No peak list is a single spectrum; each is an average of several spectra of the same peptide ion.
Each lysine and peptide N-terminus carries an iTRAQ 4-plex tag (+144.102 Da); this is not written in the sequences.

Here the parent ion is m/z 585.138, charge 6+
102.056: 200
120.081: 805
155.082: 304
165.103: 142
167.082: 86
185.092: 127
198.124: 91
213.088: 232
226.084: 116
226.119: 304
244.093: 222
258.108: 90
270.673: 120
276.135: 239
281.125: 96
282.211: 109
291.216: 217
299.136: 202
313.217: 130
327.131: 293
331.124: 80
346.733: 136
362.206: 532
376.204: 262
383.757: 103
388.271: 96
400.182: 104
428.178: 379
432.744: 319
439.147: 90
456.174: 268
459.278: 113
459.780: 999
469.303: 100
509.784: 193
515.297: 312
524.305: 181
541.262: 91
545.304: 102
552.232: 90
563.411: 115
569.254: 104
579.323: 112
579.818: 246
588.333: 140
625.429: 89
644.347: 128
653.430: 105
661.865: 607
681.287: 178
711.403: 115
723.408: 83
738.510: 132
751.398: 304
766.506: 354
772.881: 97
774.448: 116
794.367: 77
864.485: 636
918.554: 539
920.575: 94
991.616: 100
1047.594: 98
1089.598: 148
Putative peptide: RVS[Phospho]AILPGAPDNELPSNEVFQEPEEKK (confidence 99%)
Calculated monoisotopic mass: 3504.7867 Da
Explained intensity: 84%
Source protein: Protein Niban 1 (Niban1, Q3UW53)
Taxon: Mus musculus
Fragment matches: {"E immonium": 102.06, "F immonium": 120.08, "PG internal": 155.08, "PS-H2O internal": 167.08, "PS internal": 185.09, "PD internal": 213.09, "NE-H2O internal": 226.08, "PGA internal": 226.12, "NE internal": 244.09, "QE internal": 258.11, "b4-H3PO4^2": 270.67, "FQ internal": 276.14, "PSN-H2O internal": 281.13, "y2^2": 282.21, "y1": 291.22, "PSN internal": 299.14, "PDN internal": 327.13, "SNE internal": 331.12, "y3^2": 346.73, "b5^2": 376.20, "b6-H3PO4^2": 383.76, "PSNE internal": 428.18, "b6^2": 432.74, "PDNE internal": 456.17, "y5^2": 459.78, "b3-H3PO4": 469.30, "b8^2": 509.78, "y6-H2O^2": 515.30, "y6^2": 524.31, "b9^2": 545.30, "y2": 563.41, "PDNEL internal": 569.25, "y7-H2O^2": 579.32, "y7-NH3^2": 579.82, "y7^2": 588.33, "b5-H3PO4": 653.43, "y8^2": 661.87, "y9^2": 711.40, "a5": 723.41, "b5": 751.40, "b6-H3PO4": 766.51, "b13^2": 772.88, "b6": 864.49, "y5": 918.55, "b8-H3PO4": 920.58, "b9-H3PO4": 991.62, "y6": 1047.59, "b9": 1089.60}

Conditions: Origin (species): Mus musculus. Fragmentation method: HCD.